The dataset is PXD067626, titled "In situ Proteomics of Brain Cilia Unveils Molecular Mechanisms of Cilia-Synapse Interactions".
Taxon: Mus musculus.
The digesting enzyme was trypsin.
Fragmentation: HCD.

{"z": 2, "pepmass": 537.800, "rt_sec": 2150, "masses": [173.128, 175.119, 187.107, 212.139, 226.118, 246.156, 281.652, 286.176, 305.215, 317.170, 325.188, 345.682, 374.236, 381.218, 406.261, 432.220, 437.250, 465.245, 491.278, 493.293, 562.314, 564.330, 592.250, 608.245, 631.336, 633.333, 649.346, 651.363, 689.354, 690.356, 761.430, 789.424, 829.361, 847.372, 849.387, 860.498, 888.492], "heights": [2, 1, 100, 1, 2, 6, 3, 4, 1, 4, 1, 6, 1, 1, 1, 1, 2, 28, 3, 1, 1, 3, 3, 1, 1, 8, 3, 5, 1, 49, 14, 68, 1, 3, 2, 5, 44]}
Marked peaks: {"187.107": "y2", "226.118": "int(PAG)", "286.176": "y3", "305.215": "tag ion", "325.188": "int(PAGV)", "437.250": "a1", "465.245": "b1", "633.333": "b3", "690.356": "b4", "761.430": "a5", "789.424": "b5", "860.498": "a6", "888.492": "b6"}
Candidate: [TMTpro]-C[Carbamidomethyl]PAGVVPA
Posterior probability: 98%
PTMs: a TMTpro tag on the N-terminus and carbamidomethylation on C1 | Intensity explained: 85% | Bond coverage: 5 of 7 | Protein match: Fatty acid synthase (Fasn, P19096) | Species: Mus musculus